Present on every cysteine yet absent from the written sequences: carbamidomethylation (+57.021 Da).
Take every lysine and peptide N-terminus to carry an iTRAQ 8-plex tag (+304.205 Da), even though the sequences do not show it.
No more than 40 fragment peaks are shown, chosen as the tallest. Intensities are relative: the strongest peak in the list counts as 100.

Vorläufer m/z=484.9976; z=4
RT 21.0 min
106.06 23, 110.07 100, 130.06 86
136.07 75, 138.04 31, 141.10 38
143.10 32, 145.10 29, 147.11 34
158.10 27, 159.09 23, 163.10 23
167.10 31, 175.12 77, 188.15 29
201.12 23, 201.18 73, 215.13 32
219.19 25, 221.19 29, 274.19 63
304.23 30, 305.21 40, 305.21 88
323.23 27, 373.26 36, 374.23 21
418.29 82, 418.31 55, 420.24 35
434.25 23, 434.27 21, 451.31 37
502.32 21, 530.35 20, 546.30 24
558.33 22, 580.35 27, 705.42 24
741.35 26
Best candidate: LPEGHGYDDFEVVR
Match confidence: 90%
Monoisotopic mass: 1935.9633 Da
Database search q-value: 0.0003
From protein: Aminotransferase class I/classII large domain-containing protein (Ahy_B09g094760, A0A444XCE4)
Position in protein: 359-372
Organism: Arachis hypogaea
Precursor neutral mass: 1935.961 Da
Stretches of unproven order: P2-E11
Annotated peaks: Imm-H at 110.07, Imm-Y at 136.07, y1-17 at 158.10, y1 at 175.12, y2 at 274.19, cleaved tag at 305.21, y3 at 373.26, b1 at 418.29

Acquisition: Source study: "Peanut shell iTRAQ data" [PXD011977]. The sample comes from Arachis hypogaea. Sample details: run type: fraction series; material: shell; extract: high-pH reversed-phase peptide fraction; itraq channels: mixed treatment conditions. Protein cleavage by trypsin. Spectrometer: TripleTOF 5600.